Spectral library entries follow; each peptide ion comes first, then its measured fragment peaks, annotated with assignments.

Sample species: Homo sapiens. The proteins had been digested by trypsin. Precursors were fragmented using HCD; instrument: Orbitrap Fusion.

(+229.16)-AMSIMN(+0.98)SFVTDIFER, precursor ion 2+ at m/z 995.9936
101.150 2
103.317 2
107.053 2
120.081 9 immonium F
122.456 3
138.054 3
138.919 3
144.800 3
150.266 3
162.462 3
164.584 3
173.456 100
173.465 21
175.118 14 y1
180.611 5
188.217 5
192.714 3
200.218 6
230.170 29 whole tag
240.595 6
257.817 7
265.708 6
270.450 6
291.551 5
301.207 17 b1
305.937 5
342.336 6
349.044 6
351.654 7
376.275 14
398.968 6
403.149 5
403.196 10
403.230 7
403.259 7
425.874 7
432.247 8 b2
451.226 8 y3
466.028 6
482.058 7
495.625 7
519.283 8 b3
523.267 6
564.315 26 y4
588.984 6
629.808 6
650.137 7
651.122 5
663.641 7
677.999 6
715.759 6
760.253 7
790.370 6
813.452 7
847.814 7
852.689 7
878.432 18 b6
879.448 8 y7
900.325 6
908.336 6
950.915 6
953.578 15
965.461 7 b7
974.479 7
979.608 6
987.483 10 p-NH3++
987.971 6
1017.570 8
1112.531 7 b8
1113.543 27 y9
1129.282 9
1142.296 5
1193.154 6
1230.953 6
1266.201 6
1272.040 7
1322.191 6
1359.626 6 y11
1402.707 6
1417.727 6
1427.660 12 b11
1473.706 7
1560.736 8
1561.808 6
1579.064 6
1690.169 6
1691.772 12
1743.141 6
1765.293 6
1807.487 7
1832.821 6
1833.841 12
1834.846 14
1836.334 8
1838.441 6
1847.555 6
1915.212 6
1925.714 7
1927.416 8
1928.583 10
Chance of being right: 99%

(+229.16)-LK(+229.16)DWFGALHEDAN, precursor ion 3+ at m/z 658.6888
102.055 2 immonium E
110.071 57 immonium H
120.081 3 immonium F
133.061 9 y1
159.092 3 immonium W
173.457 14
187.071 4 y2-NH3
204.098 5 y2
227.066 2 ED-H2O internal
230.170 13 whole tag
242.113 2
243.108 3
245.077 3 ED internal
248.180 3
249.098 2 HE-H2O internal
251.150 2 LH internal
267.109 7 HE internal
298.103 2 EDA-H2O internal
316.113 2 EDA internal
324.155 2
330.270 2
343.253 2 b1
350.759 2 b2++
359.765 2
364.126 4 HED-H2O internal
372.281 2
376.275 11
382.136 11 HED internal
407.773 3
408.273 39 b3++
437.239 3
444.779 2
448.166 2 y4
453.173 2 HEDA internal
473.329 2
489.360 7
494.972 2
495.219 2 LHED internal
500.304 5
501.313 5 b4++
509.635 16
543.316 3
552.649 17
560.850 3
566.995 3
567.216 2 y5-H2O
568.201 4 y5-NH3
574.341 3
574.849 6 b5++
584.988 5
585.227 9 y5
590.658 10
590.991 96
602.366 2
602.856 3
603.358 27 b6++
605.337 2
614.338 2
614.671 14
620.401 5
621.008 2
624.879 17
638.379 7
638.877 100 b7++
641.393 4
641.895 4
647.006 5
652.685 11 p-H2O+++
653.014 25 p-NH3+++
660.420 2
661.415 3
663.399 3
681.420 14
685.381 2
686.395 2
694.919 7
695.419 100 b8++
749.956 6
763.946 7 b9++
806.920 2
807.423 5
809.426 3
815.446 5
815.538 3 b3
828.465 3 b10++
841.393 2
844.449 2
845.546 2
871.530 2
885.984 3 b11++
886.489 3 b11++ isotope
900.951 3
908.965 2
956.427 3
1142.495 3 y10-NH3
1159.506 2
1232.706 2
1276.750 5 b7
1389.829 5 b8
1929.377 2
Chance of being right: 99%

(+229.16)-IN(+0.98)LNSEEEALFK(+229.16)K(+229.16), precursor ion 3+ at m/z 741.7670
104.053 9
120.080 6 immonium F
171.091 7
173.456 38
175.118 7
215.102 8
229.092 15
230.170 56 whole tag
300.167 5
315.259 10 a1
316.165 7
328.161 11
328.186 6
343.254 24 b1
346.142 5
361.264 7
365.239 8
372.707 11
376.275 31 y1
458.281 93 b2
466.281 24
484.343 6
489.251 15
497.346 7 y4++
512.339 16
532.866 14 y5++
539.330 13
560.288 21
567.310 6
571.364 7 b3
597.386 10 y6++
603.329 8
610.375 6
630.323 5
631.325 100
661.908 7 y7++
681.340 6
684.864 9
718.402 5
733.534 7 y2
735.763 10 p-H2O+++
736.094 19 p-NH3+++
744.410 45
800.485 19
800.745 6
826.970 11 y10++
827.092 6
828.411 13
832.431 15
832.768 74
839.757 16
866.123 10
873.117 6
875.000 6 y11-NH3++
878.933 5
880.602 15 y3
883.508 97 y11++
888.190 7
888.441 7
888.694 9
906.523 26
910.137 6
913.566 7
925.014 5
927.477 8
931.557 13
941.023 40 y12++
948.477 5
954.803 7
958.503 52
979.486 5
992.480 6
992.979 10
993.684 10 y4
997.566 8
998.065 17
1007.574 5
1025.073 7
1026.572 8
1030.525 7 b7
1033.082 22
1033.584 50
1034.587 70
1056.519 18
1089.544 12
1134.611 6
1159.567 8 b8
1169.581 6
1182.080 6
1230.606 6 b9
1248.637 7
1343.684 5 b10
1367.696 6
1368.714 8
1497.763 6
1566.742 6
1608.878 6
1610.880 8
1611.896 10
1915.037 5
Chance of being right: 99%

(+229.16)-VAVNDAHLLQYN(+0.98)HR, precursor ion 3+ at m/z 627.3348
110.071 64 immonium H
120.080 3
136.075 3 immonium Y
173.459 27
175.119 19 y1
185.128 2
209.104 7 AH internal
221.095 3
223.155 3 HL-CO internal
230.170 16 whole tag
232.140 2
242.150 3 LQ internal
248.181 19
251.150 5 HL internal
294.167 5 y2-H2O
312.178 100 y2
322.188 4 AHL internal
329.237 4 b1
364.710 3
373.120 7
375.117 7
376.276 16
395.102 4
400.276 9 b2
409.193 3 y3-H2O
412.726 3
427.204 5 y3
447.311 2
448.246 3
454.761 15
468.758 54 b7++
468.797 2
473.329 8
489.358 3
499.344 6 b3
511.305 3
514.775 3
525.300 18 b8++
541.786 3
553.316 2
553.514 3
557.354 2
563.269 2
567.846 3
576.800 3 y9++
577.300 4 y9++ isotope
581.843 7 b9++
583.341 2
587.327 4
590.269 8 y4
594.321 2
595.348 21
603.403 3
610.344 2
611.842 4
612.106 3
613.371 13
616.601 4
616.852 3
617.105 4
621.332 4 p-H2O+++
621.384 3
622.027 4
645.872 6 b10++
676.356 2
685.907 9
686.400 4
688.399 3
690.388 2
691.887 2
706.409 4
713.861 4
718.329 14 y5
727.407 2 b11++
728.415 50 b5
742.449 3
742.952 3
754.375 5
770.382 4
771.455 3 a6
776.403 2 b12-NH3++
777.445 3
783.806 3
784.820 2
784.919 11 b12++
798.445 2
798.912 2
799.451 67 b6
813.405 3
814.392 3 y6-NH3
823.814 3
831.411 25 y6
861.975 2
895.474 2
936.507 4 b7
940.513 2
944.494 16 y7
951.472 2
1081.556 4 y8
1447.705 2
Chance of being right: 99%